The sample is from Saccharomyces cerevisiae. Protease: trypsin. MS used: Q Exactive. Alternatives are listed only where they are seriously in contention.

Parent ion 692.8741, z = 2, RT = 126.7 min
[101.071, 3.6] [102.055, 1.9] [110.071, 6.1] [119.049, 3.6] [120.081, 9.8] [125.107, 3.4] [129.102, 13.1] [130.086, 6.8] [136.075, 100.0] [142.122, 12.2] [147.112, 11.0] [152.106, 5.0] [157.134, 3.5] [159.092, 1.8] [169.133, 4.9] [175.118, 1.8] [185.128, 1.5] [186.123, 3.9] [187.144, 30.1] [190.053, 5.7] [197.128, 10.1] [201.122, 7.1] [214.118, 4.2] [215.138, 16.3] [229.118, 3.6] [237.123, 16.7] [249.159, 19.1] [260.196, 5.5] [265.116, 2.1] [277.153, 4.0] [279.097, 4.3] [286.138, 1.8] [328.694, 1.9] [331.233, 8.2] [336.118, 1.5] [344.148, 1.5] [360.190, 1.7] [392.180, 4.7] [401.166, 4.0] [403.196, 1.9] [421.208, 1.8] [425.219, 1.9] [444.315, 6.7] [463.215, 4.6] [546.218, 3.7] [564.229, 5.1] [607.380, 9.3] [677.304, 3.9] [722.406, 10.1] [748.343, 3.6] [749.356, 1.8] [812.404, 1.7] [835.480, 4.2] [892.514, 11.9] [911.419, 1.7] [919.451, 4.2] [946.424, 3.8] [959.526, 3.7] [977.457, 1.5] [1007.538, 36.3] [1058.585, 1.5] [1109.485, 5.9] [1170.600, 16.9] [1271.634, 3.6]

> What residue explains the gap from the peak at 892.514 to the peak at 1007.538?
Gap of 115.024 observed, consistent with residue mass 115.027 for asparagine (N) with deamidation.

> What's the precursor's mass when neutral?
1383.734 Da, where the mass equals 2 times (m/z − 1.00728).

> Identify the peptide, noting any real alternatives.
  LTYN[Deamidated]GIDYLALK: 0.99

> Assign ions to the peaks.
m/z 147.112: y1
m/z 260.196: y2
m/z 331.233: y3
m/z 444.315: y4
m/z 607.380: y5
m/z 722.406: y6
m/z 892.514: y8
m/z 1007.538: y9
m/z 1170.600: y10
m/z 215.138: b2
m/z 129.102: y1-H2O
m/z 130.086: y1-NH3
m/z 197.128: b2-H2O
m/z 360.190: b3-H2O
m/z 187.144: a2
m/z 157.134: internal LA-CO
m/z 185.128: internal LA
m/z 201.122: internal ID-CO
m/z 229.118: internal ID
m/z 237.123: internal TY-CO
m/z 249.159: internal YL-CO
m/z 265.116: internal TY
m/z 277.153: internal YL
m/z 279.097: internal YN[Deamidated]
m/z 286.138: internal N[Deamidated]GI
m/z 336.118: internal YN[Deamidated]G
m/z 392.180: internal IDY
m/z 401.166: internal N[Deamidated]GID
m/z 463.215: internal DYLA
m/z 136.075: Y immonium

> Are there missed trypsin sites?
No.

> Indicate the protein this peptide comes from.
Serine/threonine-protein kinase RIO2 (RIO2, P40160), residues 75 to 86.

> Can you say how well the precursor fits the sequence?
That is an error of +3.7 ppm, since the calculated m/z is 692.8716.